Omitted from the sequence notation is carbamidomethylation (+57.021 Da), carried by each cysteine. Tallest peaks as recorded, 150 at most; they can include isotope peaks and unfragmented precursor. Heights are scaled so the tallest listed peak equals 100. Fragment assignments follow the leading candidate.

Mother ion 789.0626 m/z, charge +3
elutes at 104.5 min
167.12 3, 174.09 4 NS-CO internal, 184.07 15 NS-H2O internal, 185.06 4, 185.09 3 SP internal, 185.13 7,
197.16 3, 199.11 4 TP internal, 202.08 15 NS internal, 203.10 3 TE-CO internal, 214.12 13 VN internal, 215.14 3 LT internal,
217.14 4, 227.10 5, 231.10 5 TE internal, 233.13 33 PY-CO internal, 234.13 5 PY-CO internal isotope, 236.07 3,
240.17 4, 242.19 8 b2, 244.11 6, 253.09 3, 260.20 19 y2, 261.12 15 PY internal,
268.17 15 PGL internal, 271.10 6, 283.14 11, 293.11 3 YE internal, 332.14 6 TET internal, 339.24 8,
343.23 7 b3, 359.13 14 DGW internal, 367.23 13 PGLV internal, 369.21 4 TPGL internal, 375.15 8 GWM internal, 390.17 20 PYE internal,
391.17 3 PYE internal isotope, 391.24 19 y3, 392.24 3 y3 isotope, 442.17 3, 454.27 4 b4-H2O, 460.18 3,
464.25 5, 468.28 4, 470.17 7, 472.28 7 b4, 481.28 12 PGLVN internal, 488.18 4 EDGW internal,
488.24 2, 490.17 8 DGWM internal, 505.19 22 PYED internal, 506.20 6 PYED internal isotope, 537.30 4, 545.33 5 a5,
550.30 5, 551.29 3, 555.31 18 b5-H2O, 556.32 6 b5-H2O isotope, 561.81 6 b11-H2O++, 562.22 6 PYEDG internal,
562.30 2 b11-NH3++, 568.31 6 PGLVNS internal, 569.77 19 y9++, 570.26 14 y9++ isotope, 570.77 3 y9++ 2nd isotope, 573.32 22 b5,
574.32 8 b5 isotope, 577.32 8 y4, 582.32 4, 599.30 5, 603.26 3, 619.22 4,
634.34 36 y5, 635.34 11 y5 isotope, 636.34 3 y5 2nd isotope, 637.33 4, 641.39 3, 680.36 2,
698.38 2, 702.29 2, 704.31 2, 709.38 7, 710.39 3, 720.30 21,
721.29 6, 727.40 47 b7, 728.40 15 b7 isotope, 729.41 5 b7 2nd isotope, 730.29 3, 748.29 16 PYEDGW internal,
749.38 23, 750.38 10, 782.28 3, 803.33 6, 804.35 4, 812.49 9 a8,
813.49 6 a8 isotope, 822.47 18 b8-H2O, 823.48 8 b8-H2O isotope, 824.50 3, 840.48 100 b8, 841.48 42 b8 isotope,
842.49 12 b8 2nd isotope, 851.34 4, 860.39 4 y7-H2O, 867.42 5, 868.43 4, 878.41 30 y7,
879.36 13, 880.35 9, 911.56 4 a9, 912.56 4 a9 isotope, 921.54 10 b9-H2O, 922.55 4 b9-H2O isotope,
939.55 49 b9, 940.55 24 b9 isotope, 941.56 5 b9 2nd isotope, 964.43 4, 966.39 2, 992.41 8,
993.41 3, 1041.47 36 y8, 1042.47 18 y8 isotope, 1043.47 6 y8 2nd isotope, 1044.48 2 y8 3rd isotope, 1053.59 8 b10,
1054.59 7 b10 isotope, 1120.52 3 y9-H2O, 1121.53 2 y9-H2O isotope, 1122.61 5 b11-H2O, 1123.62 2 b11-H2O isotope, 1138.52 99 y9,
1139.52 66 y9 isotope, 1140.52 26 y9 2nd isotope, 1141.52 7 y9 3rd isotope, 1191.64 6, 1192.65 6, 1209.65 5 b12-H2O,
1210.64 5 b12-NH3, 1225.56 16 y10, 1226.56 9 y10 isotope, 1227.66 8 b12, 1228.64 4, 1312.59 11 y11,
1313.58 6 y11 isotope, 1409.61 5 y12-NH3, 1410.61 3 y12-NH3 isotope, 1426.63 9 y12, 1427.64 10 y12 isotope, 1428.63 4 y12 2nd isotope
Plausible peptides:
#1 KLTETPGLVNSSPYEDGWMIK (confident)
Modified residues: none; Molecular formula: C106H165N25O34S; Theoretical neutral mass: 2364.1671 Da; Bond coverage: 16 of 20; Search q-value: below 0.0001; Residues whose order the peaks leave open: K1-L2, P6-G7, E15-D16, I20-K21

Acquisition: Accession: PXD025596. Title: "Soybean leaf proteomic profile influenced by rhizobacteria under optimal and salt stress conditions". Sample organism: Glycine max. Leaf protein extracted with a plant total protein kit after methanol/acetone washes, tryptic digestion, shotgun LC-MS/MS on Orbitrap, Mascot search against soybean RefSeq. Recorded for this sample: material: leaf; setting: growth chamber, vermiculite; time: 28 days after planting. Cleaved with trypsin. Note that the instrument was Q Exactive HF.